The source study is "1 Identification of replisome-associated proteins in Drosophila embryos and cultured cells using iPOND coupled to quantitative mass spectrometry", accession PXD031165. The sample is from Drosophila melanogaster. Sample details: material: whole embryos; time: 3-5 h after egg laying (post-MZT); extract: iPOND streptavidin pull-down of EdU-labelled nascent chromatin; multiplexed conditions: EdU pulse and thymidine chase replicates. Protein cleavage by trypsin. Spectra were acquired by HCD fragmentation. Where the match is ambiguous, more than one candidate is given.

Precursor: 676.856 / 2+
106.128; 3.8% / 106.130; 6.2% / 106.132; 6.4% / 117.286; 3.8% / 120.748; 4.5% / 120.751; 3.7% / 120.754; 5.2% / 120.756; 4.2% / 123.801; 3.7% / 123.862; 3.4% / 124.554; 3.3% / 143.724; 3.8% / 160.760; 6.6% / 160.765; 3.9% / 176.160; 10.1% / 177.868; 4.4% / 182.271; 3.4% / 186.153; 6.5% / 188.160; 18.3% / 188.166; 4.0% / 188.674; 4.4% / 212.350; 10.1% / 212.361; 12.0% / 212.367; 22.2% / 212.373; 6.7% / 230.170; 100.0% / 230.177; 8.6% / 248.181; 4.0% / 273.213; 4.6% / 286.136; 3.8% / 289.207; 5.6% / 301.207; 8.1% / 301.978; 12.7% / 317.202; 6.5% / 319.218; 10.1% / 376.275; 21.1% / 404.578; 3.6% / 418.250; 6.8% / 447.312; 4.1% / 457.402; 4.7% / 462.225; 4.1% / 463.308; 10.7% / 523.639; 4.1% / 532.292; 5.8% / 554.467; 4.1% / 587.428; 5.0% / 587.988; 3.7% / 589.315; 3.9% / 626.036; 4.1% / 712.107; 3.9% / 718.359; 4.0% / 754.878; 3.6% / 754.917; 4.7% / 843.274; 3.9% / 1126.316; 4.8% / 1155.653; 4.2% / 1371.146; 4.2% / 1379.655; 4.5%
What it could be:
1. [TMT6plex]-STNGEGDSK[TMT6plex] [probable]
Calculated monoisotopic mass: 1351.6985 Da | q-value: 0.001 | From protein: SUMO-activating enzyme subunit (Uba2, Q7KJV6) | Protein positions: 592-600 | Precursor neutral mass: 1351.697 Da | Order not fixed by the main ion series: G6-D7
Peaks accounted for: 230.170 (whole tag), 289.207 (a(1)), 317.202 (b(1)), 376.275 (y(1)), 418.250 (b(2)), 463.308 (y(2)), 532.292 (b(3)), 589.315 (b(4)), 718.359 (b(5))